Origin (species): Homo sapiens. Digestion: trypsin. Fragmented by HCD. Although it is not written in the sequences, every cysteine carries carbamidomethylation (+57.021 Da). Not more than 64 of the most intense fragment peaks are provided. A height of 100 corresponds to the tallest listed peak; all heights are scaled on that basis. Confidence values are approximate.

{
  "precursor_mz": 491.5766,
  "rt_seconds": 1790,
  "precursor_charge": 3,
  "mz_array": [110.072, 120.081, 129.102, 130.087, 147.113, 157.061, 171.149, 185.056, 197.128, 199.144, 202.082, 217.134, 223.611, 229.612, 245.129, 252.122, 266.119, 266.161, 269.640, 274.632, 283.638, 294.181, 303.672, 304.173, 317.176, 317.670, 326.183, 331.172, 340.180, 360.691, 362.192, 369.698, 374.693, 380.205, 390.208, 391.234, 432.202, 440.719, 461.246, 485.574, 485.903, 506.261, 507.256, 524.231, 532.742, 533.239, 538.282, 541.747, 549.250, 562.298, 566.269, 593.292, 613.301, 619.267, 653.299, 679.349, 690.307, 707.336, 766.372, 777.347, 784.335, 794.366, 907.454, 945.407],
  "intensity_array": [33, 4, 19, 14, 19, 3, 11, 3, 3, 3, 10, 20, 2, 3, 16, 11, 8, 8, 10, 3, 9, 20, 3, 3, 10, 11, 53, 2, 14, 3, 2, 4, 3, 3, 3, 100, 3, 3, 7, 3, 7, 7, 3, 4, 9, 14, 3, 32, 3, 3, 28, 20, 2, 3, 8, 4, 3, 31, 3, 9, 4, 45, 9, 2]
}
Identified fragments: 110.07 = imm H | 120.08 = imm F | 129.10 = y1-H2O | 130.09 = y1-NH3 | 147.11 = y1 | 202.08 = int(SN) | 217.13 = int(PF-CO) | 245.13 = int(PF) | 266.16 = b2 | 274.63 = b5-H2O^2+ | 283.64 = b5^2+ | 294.18 = y2 | 331.17 = b6-H2O^2+ | 340.18 = b6^2+ | 362.19 = b3-H2O | 374.69 = b7-H2O^2+ | 380.21 = b3 | 391.23 = y3 | 432.20 = b8-NH3^2+ | 440.72 = b8^2+ | 485.57 = precursor-H2O^3+ | 485.90 = precursor-NH3^3+ | 506.26 = y4 | 532.74 = b10-H2O^2+ | 533.24 = b10-NH3^2+ | 541.75 = b10^2+ | 566.27 = b5 | 593.29 = y5 | 679.35 = b6 | 690.31 = y6-NH3 | 707.34 = y6 | 777.35 = y7-NH3 | 794.37 = y7 | 907.45 = y8
Possible identities:
- HKNGELSNSDPFK - 99%
Modifications: none
Elemental formula: C63H97N19O22
Calculated monoisotopic mass: 1471.7056 Da
Matched intensity: 73%